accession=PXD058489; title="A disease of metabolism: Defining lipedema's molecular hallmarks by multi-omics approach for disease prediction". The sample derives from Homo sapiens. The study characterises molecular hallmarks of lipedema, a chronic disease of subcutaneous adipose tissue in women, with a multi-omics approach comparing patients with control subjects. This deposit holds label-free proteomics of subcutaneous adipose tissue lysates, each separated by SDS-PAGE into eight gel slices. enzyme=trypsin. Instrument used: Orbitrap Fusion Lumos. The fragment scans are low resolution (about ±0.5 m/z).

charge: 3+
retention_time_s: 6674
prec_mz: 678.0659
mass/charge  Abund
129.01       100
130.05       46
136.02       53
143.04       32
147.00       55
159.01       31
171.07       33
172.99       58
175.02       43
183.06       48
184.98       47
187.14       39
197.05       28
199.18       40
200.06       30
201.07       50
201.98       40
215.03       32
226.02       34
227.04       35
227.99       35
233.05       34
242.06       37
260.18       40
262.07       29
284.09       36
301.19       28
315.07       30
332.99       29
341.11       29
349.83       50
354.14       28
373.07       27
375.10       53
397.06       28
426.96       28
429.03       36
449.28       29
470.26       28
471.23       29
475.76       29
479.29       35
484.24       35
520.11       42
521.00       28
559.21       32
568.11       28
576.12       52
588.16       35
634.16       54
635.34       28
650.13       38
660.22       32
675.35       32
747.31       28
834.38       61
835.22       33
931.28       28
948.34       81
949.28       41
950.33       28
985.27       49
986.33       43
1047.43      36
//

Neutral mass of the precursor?
Result 2031.176 Da; calc: (m/z − 1.00728) × 3.

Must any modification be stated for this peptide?
Modifications to report: none.

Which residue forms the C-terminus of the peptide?
Lysine, written K.

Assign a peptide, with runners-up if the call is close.
KKIENLTSAVNSLNFIIK [secure, 99%]

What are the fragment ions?
b2++ or y1-H2O (129.01); y1 (147.00); y2 (260.18); y3 (373.07); a4 (471.23); y4 (520.11); y5 (634.16); y5 isotope (635.34); y6 (747.31); y7 (834.38); y7 isotope (835.22); y8-NH3 (931.28); y8 (948.34); y8 isotope (949.28); b9 (985.27); y9 (1047.43)